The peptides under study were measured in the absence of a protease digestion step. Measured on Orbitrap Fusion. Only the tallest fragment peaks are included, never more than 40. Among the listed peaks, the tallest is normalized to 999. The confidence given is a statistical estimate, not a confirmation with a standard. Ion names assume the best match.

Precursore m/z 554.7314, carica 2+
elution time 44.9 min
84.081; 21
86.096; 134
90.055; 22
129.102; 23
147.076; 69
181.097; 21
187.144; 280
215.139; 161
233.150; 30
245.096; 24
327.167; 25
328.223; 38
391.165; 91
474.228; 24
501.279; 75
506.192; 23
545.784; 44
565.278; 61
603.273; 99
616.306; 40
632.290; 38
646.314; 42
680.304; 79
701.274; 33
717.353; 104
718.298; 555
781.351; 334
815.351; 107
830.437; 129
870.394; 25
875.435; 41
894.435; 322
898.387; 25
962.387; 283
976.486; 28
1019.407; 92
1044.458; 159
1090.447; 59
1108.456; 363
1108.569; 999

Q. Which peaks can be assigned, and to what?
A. 90.055 is y1 +A; 147.076 is y2 +G; 391.165 is y4 +PM[+15.9949]; 506.192 is y5 +D; 474.228 is b3 +RMW; 603.273 is b4 +E; 718.298 is b5 +D; 815.351 is b6 +P; 962.387 is b7 +M[+15.9949]; 1019.407 is b8 +G; 327.167 is y4-CH4SO; 701.274 is b5-NH3; 898.387 is b7-CH4SO; 1108.456 is precursor

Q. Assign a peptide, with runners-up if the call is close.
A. RMWEDPM[+15.9949]GA (confidence 0.99)
Probable second peptide in the scan: TLITDGM[+15.9949]RSV (2+, m/z 554.79): 215.139 is b2; 328.223 is b3; 565.278 is y5; 680.304 is y6; 781.351 is y7; 894.435 is y8